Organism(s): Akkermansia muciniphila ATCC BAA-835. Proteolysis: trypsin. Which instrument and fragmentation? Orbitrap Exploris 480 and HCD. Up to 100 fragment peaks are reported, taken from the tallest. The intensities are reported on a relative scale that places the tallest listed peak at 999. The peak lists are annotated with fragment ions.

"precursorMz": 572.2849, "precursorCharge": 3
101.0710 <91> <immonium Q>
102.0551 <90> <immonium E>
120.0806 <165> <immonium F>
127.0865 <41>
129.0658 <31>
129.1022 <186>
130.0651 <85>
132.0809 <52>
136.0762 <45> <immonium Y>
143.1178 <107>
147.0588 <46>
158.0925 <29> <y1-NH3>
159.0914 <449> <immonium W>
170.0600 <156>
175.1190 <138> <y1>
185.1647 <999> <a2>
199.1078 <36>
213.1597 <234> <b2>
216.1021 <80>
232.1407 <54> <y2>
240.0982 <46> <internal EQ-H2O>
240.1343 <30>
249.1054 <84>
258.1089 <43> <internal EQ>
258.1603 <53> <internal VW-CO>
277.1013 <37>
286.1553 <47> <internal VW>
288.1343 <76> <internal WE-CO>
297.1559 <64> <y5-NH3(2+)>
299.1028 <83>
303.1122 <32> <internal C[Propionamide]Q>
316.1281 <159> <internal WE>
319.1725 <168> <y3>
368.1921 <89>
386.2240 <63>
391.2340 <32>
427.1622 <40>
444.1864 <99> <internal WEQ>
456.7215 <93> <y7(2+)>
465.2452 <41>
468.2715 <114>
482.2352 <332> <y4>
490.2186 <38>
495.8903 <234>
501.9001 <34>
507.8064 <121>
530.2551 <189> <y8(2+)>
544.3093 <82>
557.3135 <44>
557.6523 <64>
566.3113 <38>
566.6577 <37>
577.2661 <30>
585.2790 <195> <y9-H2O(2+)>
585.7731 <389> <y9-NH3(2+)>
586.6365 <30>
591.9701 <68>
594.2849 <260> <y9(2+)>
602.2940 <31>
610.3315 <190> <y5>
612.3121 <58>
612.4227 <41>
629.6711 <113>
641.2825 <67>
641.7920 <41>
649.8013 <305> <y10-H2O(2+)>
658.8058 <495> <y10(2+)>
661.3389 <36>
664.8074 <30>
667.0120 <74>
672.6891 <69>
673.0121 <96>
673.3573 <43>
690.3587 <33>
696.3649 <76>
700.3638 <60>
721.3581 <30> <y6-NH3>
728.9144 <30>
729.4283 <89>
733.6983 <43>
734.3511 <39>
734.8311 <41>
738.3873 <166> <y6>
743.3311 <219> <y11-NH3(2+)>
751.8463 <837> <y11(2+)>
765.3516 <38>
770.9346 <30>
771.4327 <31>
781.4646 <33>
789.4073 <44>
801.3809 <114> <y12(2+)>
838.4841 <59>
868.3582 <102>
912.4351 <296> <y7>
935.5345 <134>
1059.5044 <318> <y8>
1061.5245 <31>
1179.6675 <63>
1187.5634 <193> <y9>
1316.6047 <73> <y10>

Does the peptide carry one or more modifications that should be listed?
Yes, this peptide carries propionamide on C7.

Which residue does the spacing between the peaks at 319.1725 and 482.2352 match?
The match is tyrosine (Y): gap 163.0627, residue mass 163.0633.

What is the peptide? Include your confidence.
LVWEQFC[Propionamide]QKYSGR, probability 90%

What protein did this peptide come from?
Thioredoxin domain (Amuc_1841, B2UN47), residues 220 to 232.

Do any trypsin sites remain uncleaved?
1 skipped, after K9.